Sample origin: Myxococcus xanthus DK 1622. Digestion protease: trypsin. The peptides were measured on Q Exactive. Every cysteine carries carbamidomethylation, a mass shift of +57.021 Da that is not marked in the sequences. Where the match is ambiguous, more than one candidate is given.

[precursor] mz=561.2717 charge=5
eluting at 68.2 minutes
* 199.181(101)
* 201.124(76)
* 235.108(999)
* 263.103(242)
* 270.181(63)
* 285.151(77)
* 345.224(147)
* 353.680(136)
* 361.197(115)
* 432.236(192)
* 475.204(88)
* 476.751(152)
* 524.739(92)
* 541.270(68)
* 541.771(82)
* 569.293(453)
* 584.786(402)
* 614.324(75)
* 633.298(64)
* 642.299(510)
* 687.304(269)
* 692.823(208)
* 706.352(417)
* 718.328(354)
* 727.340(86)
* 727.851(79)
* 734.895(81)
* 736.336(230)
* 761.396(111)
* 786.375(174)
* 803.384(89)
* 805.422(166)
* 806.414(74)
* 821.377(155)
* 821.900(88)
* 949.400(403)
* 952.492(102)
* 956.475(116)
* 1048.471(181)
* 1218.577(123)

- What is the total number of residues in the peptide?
  24 residues long.

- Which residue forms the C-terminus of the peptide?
  That is arginine (R).

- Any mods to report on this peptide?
  No, there is none to report.

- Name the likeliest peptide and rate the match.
  DFTDRDAQVLGLSTDSEFVHHAWR, 99%

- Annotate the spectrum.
  361.197: y2+, 432.236: y3+, 569.293: y4+, 285.151: y4++, 706.352: y5+, 353.680: y5++, 805.422: y6+, 952.492: y7+, 476.751: y7++, 541.270: y8++, 584.786: y9++, 642.299: y10++, 692.823: y11++, 736.336: y12++, 263.103: b2+, 949.400: b8+, 475.204: b8++, 1048.471: b9+, 524.739: b9++, 1218.577: b11+, 633.298: y10-H2O++, 727.340: y12-H2O++, 235.108: a2+, 201.124: LS internal, 270.181: VLG internal, 541.771: y8++ 13C

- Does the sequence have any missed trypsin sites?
  The sequence shows 1: after R5.

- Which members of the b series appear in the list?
  b2, b8, b9 and b11.

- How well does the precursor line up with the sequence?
  The mass error is +2.3 ppm, as the calculated m/z is 561.2704.